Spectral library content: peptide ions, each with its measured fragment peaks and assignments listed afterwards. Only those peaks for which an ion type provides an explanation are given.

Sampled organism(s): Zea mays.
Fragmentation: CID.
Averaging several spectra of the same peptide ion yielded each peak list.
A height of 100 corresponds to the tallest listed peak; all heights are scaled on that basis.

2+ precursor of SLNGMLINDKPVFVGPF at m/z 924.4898
320.155(100) "y3"
1119.570(61) "y10"
616.307(54) "b6"
263.132(48) "y2"
503.220(42) "b5"
588.310(39) "a6"
762.407(36) "y7"
419.219(34) "y4"
566.287(32) "y5"
598.293(30) "b6-H2O"
729.391(28) "b7"
712.366(28) "b7-NH3"
1346.748(26) "y12 isotope"
890.498(25) "y8"
1232.651(24) "y11"
475.230(24) "a5"
711.368(19) "b7-H2O"
1345.736(18) "y12"
1086.555(17) "b10"
916.470(17) "parent-NH3++ isotope"
706.365(16) "b13-H2O++"
915.982(16) "parent-NH3++"
1005.520(14) "y9"
715.377(14) "b13++"
Confidence: 0.99

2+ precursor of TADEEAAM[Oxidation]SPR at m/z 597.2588
1021.411(100) "y9"
777.348(71) "y7"
648.300(65) "y6"
713.349(64) "y7-CH4SO"
577.268(53) "y5"
506.232(23) "y4"
957.405(23) "y9-CH4SO"
Confidence: 0.99

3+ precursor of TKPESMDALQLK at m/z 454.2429
687.393(100) "y6"
572.367(43) "y5"
501.332(36) "y4"
560.195(33) "internal-PESMD"
314.127(26) "internal-PES"
370.241(24) "y3-H2O"
543.269(23) "b5"
371.227(20) "y3-NH3"
789.329(15) "b7"
260.194(14) "y2"
388.248(13) "y3"
860.372(12) "b8"
296.120(11) "internal-PES-H2O"
526.247(11) "b5-NH3"
300.150(10) "internal-DAL"
428.205(9) "internal-DALQ"
818.431(8) "y7"
905.469(8) "y8"
525.256(8) "b5-H2O"
1034.514(8) "y9"
442.225(7) "internal-KPES"
674.302(7) "b6"
Confidence: 0.99